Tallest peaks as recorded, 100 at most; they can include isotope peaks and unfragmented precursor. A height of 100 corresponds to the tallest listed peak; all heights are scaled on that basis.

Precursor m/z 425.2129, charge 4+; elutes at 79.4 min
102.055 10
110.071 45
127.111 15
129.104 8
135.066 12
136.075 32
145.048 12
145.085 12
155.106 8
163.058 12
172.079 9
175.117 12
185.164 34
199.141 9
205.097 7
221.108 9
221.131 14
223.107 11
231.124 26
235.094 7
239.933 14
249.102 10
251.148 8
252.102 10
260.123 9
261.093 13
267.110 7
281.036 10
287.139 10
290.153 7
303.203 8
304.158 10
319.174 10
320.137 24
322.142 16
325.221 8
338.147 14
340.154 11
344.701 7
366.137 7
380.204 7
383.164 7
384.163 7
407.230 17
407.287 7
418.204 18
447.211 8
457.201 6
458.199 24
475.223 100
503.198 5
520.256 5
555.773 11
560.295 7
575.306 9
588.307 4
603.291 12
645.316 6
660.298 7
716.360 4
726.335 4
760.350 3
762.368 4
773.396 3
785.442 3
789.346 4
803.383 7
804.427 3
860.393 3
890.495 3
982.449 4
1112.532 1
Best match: KHAEHISSYGLGNER (99%)
Modifications: none
Molecular formula: C72H112N24O24
Monoisotopic mass: 1696.8281 Da
Measured neutral mass: 1696.822 Da
Stretches of unproven order: K1-H5, S7-Y9
Ion assignments: 175.117 (y1) | 304.158 (y2) | 418.204 (y3) | 475.223 (y4) | 588.307 (y5) | 645.316 (y6) | 982.449 (y9) | 603.291 (b5) | 555.773 (b10++) | 762.368 (b14++) | 287.139 (y2-NH3) | 458.199 (y4-NH3) | 575.306 (a5) | 102.055 (Imm-E) | 110.071 (Imm-H) | 136.075 (Imm-Y)

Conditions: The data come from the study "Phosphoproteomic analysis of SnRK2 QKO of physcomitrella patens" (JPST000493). Digestion protease: trypsin. The mass spectrometer used for acquisition was TripleTOF 5600.